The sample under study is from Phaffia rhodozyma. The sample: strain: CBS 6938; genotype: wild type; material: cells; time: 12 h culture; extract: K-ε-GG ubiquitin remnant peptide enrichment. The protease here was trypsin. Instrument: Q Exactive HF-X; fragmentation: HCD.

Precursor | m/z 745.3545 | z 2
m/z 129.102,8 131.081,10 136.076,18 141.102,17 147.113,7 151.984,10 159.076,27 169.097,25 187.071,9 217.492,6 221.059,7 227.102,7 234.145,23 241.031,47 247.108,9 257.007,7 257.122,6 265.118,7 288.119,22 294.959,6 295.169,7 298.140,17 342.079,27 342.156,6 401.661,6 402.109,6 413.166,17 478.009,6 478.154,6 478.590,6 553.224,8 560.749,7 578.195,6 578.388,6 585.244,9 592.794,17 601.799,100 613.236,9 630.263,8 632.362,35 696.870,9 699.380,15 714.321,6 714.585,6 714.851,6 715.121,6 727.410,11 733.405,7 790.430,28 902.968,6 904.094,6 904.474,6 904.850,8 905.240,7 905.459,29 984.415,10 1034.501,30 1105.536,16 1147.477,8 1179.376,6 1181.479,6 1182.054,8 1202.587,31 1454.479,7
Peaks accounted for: y1 +K (147.113) | y2 +S (234.145) | y6 (632.362) | y7 +T (733.405) | y8 +G (790.430) | y9 +D (905.459) | y10 +E (1034.501) | y11 +A (1105.536) | y12 +P (1202.587) | y12^2+ (601.799) | b2 +TG (159.076) | b3 +E (288.119) | b6 +PAE (585.244) | y1-H2O (129.102) | y12-H2O^2+ (592.794) | a2 (131.081) | PA-CO internal (141.102) | PA internal (169.097) | GE internal (187.071) | EP internal (227.102) | EPA internal (298.140) | PAED internal (413.166)
Assignment: TGEPAEDGTPTTVSK
Chance of being right: 0.99
Lower-ranked matches: -
Mods: none
Elemental formula: C61H100N16O27
Calculated mass: 1488.6944 Da
Intensity explained: 57%
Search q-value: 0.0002
Source protein: Acetylglutamate kinase arg6 (A0A0F7SRB3)
Measured neutral mass: 1488.694 Da
Stretches of unproven order: T1-G2, P10-V13